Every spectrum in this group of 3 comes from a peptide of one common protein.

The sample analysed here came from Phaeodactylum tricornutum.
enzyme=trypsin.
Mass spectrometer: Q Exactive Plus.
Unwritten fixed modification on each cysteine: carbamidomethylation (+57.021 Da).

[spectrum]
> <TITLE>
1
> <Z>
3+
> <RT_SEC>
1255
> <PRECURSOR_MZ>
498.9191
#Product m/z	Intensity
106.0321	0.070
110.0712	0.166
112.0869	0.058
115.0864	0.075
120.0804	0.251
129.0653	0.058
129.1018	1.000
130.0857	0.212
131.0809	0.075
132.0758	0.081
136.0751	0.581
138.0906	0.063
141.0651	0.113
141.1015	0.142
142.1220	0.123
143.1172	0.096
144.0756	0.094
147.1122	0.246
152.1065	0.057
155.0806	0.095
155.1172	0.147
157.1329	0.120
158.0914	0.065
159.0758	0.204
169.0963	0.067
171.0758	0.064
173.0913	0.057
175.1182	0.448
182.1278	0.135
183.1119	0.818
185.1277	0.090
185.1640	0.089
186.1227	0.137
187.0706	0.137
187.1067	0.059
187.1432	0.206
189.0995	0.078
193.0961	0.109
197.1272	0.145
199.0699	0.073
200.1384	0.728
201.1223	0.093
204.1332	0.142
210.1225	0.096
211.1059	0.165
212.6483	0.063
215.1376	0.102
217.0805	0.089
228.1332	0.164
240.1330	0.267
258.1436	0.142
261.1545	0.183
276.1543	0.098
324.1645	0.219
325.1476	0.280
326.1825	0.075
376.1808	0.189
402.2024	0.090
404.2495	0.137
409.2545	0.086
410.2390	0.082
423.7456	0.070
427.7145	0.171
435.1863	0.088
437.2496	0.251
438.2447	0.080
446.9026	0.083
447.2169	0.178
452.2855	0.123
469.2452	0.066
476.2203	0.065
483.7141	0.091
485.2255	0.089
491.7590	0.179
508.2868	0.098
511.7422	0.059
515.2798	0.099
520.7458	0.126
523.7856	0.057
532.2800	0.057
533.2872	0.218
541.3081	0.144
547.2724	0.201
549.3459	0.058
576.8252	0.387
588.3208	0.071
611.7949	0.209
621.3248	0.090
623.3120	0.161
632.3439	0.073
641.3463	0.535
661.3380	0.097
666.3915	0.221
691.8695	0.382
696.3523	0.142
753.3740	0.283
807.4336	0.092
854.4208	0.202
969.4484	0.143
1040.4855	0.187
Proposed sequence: QVNIADTGYEKEK
P(correct): 99%
Fragment matches:
| m/z | ion |
|---|---|
| 129.1018 | y1-H2O |
| 130.0857 | y1-NH3 |
| 136.0751 | immonium Y |
| 147.1122 | y1 |
| 200.1384 | a2 |
| 210.1225 | b2-H2O |
| 211.1059 | b2-NH3 |
| 228.1332 | b2 |
| 258.1436 | y2-H2O |
| 276.1543 | y2 |
| 324.1645 | b3-H2O |
| 325.1476 | b3-NH3 |
| 404.2495 | y3 |
| 427.7145 | y7++ |
| 437.2496 | b4-H2O |
| 476.2203 | y8-H2O++ |
| 485.2255 | y8++ |
| 508.2868 | b5-H2O |
| 511.7422 | y9-H2O++ |
| 515.2798 | y4-H2O |
| 520.7458 | y9++ |
| 533.2872 | y4 |
| 623.3120 | b6-H2O |
| 696.3523 | y5 |
| 753.3740 | y6 |
| 854.4208 | y7 |
| 969.4484 | y8 |
| 1040.4855 | y9 |

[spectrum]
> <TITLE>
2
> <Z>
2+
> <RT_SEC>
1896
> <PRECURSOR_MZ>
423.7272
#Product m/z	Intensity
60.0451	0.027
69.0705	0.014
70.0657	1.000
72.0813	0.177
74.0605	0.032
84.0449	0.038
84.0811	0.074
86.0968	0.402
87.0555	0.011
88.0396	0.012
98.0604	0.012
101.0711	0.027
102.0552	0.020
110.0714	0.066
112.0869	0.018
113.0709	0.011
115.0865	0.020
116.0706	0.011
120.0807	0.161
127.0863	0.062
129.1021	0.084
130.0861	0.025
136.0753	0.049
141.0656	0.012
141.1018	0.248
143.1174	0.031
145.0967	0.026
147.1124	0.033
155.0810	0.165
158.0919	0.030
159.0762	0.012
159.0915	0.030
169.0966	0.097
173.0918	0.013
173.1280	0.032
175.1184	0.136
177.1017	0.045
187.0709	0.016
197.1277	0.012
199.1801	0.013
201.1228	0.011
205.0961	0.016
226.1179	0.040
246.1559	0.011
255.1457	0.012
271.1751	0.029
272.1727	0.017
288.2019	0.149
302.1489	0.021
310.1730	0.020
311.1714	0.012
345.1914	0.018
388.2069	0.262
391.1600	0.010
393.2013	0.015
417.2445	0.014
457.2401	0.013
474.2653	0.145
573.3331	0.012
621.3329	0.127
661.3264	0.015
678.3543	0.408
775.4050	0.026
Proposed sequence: APGFGELR
P(correct): 99%
Fragment matches:
| m/z | ion |
|---|---|
| 70.0657 | immonium P |
| 84.0449 | immonium E-H2O |
| 86.0968 | immonium L/I |
| 102.0552 | immonium E |
| 112.0869 | immonium R-NH3 |
| 120.0807 | immonium F |
| 127.0863 | int(PG-CO) |
| 141.1018 | a2 |
| 155.0810 | int(PG) |
| 158.0919 | y1-NH3 |
| 159.0762 | int(GE-CO) |
| 169.0966 | b2 |
| 175.1184 | y1 |
| 177.1017 | int(GF-CO) |
| 187.0709 | int(GE) |
| 205.0961 | int(GF) |
| 226.1179 | b3 |
| 271.1751 | y2-NH3 |
| 288.2019 | y2 |
| 302.1489 | int(PGF) |
| 311.1714 | y5++ |
| 388.2069 | y7++ |
| 391.1600 | int(GFGE) |
| 417.2445 | y3 |
| 457.2401 | y4-NH3 |
| 474.2653 | y4 |
| 621.3329 | y5 |
| 661.3264 | y6-NH3 |
| 678.3543 | y6 |
| 775.4050 | y7 |

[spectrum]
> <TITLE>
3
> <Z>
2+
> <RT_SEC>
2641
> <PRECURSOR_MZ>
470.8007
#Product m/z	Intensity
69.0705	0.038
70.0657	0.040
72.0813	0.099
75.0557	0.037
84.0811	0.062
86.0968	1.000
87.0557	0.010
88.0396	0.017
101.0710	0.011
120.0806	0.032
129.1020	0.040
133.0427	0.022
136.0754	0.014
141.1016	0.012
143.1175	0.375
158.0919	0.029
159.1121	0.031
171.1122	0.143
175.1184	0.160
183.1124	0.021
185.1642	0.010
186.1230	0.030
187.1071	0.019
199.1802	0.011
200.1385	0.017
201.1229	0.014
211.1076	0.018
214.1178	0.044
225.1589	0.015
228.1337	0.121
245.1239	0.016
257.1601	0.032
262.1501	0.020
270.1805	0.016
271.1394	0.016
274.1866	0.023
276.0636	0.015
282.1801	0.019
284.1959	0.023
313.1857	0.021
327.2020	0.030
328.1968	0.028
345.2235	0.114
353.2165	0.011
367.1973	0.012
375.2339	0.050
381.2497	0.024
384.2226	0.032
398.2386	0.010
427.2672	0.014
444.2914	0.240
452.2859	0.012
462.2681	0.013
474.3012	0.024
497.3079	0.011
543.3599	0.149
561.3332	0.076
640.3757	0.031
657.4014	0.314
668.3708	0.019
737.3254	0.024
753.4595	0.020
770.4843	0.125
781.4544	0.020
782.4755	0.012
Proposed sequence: GIINVVAVR
P(correct): 99%
Fragment matches:
| m/z | ion |
|---|---|
| 72.0813 | immonium V |
| 86.0968 | immonium L/I |
| 87.0557 | immonium N |
| 143.1175 | a2 |
| 158.0919 | y1-NH3 |
| 171.1122 | b2 |
| 175.1184 | y1 |
| 186.1230 | int(NV-CO) |
| 200.1385 | int(IN-CO) |
| 214.1178 | int(NV) |
| 228.1337 | int(IN) |
| 257.1601 | y2-NH3 |
| 270.1805 | int(VVA) |
| 274.1866 | y2 |
| 284.1959 | b3 |
| 313.1857 | int(NVV) |
| 327.2020 | int(INV) |
| 328.1968 | y3-NH3 |
| 345.2235 | y3 |
| 384.2226 | int(NVVA) |
| 398.2386 | b4 |
| 427.2672 | y4-NH3 |
| 444.2914 | y4 |
| 497.3079 | b5 |
| 543.3599 | y5 |
| 640.3757 | y6-NH3 |
| 657.4014 | y6 |
| 753.4595 | y7-NH3 |
| 770.4843 | y7 |
Likely also present: KFSVCDISVISR (3+), giving y2 262.1501, y3 375.2339, b4 462.2681, y4 474.3012, y5 561.3332, b6 737.3254

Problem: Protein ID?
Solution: Chaperonin GroEL, chloroplastic (groEL, A0T0H6).

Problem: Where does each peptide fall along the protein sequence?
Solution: GIINVVAVR (269-277), APGFGELR (278-285), QVNIADTGYEKEK (352-364).

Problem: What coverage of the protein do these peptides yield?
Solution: 30 out of 533 residues (6%).